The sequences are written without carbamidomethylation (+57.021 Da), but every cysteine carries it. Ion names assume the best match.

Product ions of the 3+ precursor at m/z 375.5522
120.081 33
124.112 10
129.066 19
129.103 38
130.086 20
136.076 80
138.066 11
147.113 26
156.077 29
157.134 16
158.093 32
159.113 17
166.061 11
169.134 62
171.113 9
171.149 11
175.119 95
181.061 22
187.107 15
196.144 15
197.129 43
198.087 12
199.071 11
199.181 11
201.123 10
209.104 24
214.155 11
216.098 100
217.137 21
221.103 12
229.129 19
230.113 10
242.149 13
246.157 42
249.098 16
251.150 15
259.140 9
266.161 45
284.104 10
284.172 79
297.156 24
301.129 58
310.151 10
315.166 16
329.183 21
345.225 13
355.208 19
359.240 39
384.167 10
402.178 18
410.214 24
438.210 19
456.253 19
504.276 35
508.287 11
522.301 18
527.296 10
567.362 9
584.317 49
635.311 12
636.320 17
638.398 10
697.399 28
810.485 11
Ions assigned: 147.11 -> y1+, 284.17 -> y2+, 355.21 -> y3+, 456.25 -> y4+, 527.30 -> y5+, 584.32 -> y6+, 697.40 -> y7+, 810.49 -> y8+, 187.11 -> b2+, 315.17 -> b3+, 129.10 -> y1-H2O+, 130.09 -> y1-NH3+, 266.16 -> y2-H2O+, 297.16 -> b3-H2O+, 159.11 -> a2+, 230.11 -> GAT internal, 242.15 -> LGA internal, 310.15 -> TAH internal, 329.18 -> SQL internal
Proposed peptides:
  VSQLLGATAHK | very strong, 99%
Calculated monoisotopic mass: 1123.6350 Da | Precursor error: -0.2 ppm | Intensity explained: 30% | Precursor neutral mass: 1123.635 Da

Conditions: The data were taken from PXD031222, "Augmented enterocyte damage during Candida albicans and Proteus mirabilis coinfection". The study's record names Candida albicans and Proteus mirabilis HI4320. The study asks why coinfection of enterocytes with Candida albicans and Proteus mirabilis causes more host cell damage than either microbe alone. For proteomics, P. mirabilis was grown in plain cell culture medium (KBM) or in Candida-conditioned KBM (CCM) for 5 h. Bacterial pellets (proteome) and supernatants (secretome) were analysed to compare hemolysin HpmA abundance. Sample details: strain: HI4320; medium: KBM cell culture medium; treatment: none (unconditioned medium); time: 5 h. Proteins were proteolysed with trypsin. The peptides were measured on Q Exactive HF.